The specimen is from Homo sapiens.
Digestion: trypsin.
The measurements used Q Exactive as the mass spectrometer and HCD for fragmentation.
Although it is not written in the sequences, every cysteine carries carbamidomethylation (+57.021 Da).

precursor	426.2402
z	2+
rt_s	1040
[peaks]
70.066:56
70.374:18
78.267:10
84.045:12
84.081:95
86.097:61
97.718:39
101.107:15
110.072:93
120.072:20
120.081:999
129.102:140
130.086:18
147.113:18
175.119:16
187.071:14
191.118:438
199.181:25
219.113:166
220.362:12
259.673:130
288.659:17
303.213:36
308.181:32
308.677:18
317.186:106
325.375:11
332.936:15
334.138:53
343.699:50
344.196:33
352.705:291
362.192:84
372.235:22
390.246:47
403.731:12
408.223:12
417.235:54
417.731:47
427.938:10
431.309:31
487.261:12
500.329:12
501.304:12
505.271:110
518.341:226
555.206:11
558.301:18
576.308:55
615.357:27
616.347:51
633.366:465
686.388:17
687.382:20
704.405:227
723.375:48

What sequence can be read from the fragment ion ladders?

The 2+ precursor at m/z 426.2402 corresponds to a neutral mass of 850.466 Da.

y series (read from the C-terminus; start 19.018, water plus a proton):
y1 147.113: +128.095 = K
y2 303.213: +156.100 = R
y3 431.309: +128.096 = K
y4 518.341: +87.032 = S
y5 633.366: +115.025 = D
y6 704.405: +71.039 = A
From the last y ion to the whole peptide (MH+): 147.07 = F

The b-ion series, read from the N-terminus, with a start of 1.007 (one proton):
b2 219.113: +218.106 = a gap that could be A + F
b3 334.138: +115.025 = D

It matches FADSKRK, which is 850.466 Da by calculation.

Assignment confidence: firm, 99%
Peak labels:
ion	m/z
y1	147.113
y2	303.213
y3	431.309
y4	518.341
y4^2	259.673
y5	633.366
y5^2	317.186
y6	704.405
y6^2	352.705
b2	219.113
b3	334.138
y1-H2O	129.102
y1-NH3	130.086
y4-H2O	500.329
y5-H2O	615.357
y5-H2O^2	308.181
y5-NH3^2	308.677
y6-H2O	686.388
y6-NH3	687.382
y6-H2O^2	343.699
a2	191.118
precursor-H2O^2	417.235
internal AD	187.071
internal SKR	372.235
internal DSKR	487.261
imm K-NH3	84.081
imm K	101.107
imm F	120.081